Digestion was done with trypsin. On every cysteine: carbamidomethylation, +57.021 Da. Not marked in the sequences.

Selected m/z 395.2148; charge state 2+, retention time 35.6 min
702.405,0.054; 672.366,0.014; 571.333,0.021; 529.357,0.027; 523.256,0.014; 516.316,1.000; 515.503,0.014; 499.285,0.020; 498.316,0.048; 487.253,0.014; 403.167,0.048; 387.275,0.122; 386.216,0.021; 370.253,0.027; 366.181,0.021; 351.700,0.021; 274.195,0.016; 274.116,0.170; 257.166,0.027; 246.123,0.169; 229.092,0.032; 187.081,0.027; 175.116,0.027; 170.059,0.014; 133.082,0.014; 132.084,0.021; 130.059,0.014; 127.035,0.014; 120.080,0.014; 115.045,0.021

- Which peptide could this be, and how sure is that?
  DASELVR
Reliability: 90%

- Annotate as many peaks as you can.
  y1 (175.116), y2-NH3 (257.166), y2 (274.195), y3-NH3 (370.253), precursor-H2O²⁺ (386.216), y3 (387.275), y4-H2O (498.316), y4-NH3 (499.285), y4 (516.316)

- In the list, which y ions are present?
  y1, y2, y3 and y4.

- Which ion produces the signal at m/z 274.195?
  That's y2 at m/z 274.195, in other words the last 2 residues (VR), charge 1+.